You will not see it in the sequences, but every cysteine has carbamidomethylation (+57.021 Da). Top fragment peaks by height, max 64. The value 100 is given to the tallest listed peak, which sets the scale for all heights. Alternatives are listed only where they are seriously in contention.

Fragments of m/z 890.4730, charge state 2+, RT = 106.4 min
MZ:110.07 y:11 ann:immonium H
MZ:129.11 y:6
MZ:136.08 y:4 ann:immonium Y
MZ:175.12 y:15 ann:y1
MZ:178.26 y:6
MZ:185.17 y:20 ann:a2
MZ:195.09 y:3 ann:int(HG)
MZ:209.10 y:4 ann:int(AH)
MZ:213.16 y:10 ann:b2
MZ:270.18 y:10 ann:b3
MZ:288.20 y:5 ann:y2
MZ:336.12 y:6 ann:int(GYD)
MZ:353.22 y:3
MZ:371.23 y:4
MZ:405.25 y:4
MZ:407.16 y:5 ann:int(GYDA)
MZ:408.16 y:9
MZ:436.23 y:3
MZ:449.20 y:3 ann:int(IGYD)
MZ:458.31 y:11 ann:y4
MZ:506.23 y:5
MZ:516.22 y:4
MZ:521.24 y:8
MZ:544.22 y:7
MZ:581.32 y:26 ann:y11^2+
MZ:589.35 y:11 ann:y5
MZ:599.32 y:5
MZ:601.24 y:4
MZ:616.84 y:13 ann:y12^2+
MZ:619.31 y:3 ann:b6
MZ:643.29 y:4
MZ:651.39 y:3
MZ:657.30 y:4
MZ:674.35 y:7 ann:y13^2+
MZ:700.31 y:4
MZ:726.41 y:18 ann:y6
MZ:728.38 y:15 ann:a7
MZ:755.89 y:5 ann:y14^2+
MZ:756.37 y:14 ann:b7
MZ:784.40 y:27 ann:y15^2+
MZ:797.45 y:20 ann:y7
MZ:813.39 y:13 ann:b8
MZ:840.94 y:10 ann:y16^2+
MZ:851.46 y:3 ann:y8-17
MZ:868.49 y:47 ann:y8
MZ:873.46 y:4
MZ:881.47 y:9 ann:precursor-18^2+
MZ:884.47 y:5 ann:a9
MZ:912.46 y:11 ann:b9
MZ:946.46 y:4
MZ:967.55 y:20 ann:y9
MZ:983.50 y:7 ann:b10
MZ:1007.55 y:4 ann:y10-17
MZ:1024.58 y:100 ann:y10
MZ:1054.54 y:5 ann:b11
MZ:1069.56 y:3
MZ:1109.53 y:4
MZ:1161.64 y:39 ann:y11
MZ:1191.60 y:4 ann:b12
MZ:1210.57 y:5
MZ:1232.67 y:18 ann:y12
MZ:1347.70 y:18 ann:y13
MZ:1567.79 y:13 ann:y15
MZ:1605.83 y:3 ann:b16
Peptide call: VIGYDAHGVAAHMGLLR (very strong, 99%)
PTMs: none; Molecular formula: C79H126N24O21S; Mass error: +3.6 ppm; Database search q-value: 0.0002; From protein: Nodulation protein A (nodA, P24154); Location: 57-73; Organism: Rhizobium etli; Measured neutral mass: 1778.931 Da

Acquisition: Sampled organism(s): Rhizobium etli CFN 42. Experimental condition: strain: CFN42; material: bacteroids from root nodules; setting: symbiosis with Phaseolus vulgaris; time: 18 days post-inoculation. Enzymatic digestion was performed using trypsin. The measurements used LTQ as the mass spectrometer and HCD for fragmentation.